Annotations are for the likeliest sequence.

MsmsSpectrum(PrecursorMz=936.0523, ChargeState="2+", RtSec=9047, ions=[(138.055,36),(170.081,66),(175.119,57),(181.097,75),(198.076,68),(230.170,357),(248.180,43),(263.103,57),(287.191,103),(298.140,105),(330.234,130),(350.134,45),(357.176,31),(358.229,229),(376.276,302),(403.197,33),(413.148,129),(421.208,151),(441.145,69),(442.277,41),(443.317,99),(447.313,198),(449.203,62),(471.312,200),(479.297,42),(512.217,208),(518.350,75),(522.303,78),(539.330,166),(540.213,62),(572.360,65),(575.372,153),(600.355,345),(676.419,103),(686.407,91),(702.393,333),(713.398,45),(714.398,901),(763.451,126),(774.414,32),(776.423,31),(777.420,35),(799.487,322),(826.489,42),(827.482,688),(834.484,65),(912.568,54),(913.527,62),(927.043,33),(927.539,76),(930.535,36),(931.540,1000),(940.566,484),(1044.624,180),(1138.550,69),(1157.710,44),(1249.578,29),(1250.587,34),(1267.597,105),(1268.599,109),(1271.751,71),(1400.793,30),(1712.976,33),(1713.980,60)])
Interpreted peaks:
- 376.276: y1
- 447.313: y2
- 518.350: y3
- 575.372: y4
- 676.419: y5
- 763.451: y6
- 834.484: y7
- 931.540: y8
- 1044.624: y9
- 1157.710: y10
- 1271.751: y11
- 1400.793: y12
- 287.191: b1
- 358.229: b2
- 471.312: b3
- 600.355: b4
- 714.398: b5
- 827.482: b6
- 940.566: b7
- 913.527: y8-H2O
- 330.234: a2
- 443.317: a3
- 572.360: a4
- 686.407: a5
- 799.487: a6
- 912.568: a7
- 927.043: precursor-H2O++
- 927.539: precursor-NH3++
- 357.176: internal-LQ[Deamidated]N
- 230.170: cleaved tag
Suggested sequence: [TMT6plex]-GALQ[Deamidated]NIIPASTGAAK[TMT6plex] (99%)
Formula: C77[13C]8H145N19[15N]2O25
Mass error: -1.6 ppm
Matched intensity: 72%
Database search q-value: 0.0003
Protein: Glyceraldehyde-3-phosphate dehydrogenase (GAPDH, P04406)
Protein positions: 201-215
Observed mass: 1870.090 Da

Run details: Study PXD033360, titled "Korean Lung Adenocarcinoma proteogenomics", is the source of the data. organism=Homo sapiens. The peptides result from digestion with trypsin. Setup: Q Exactive, HCD.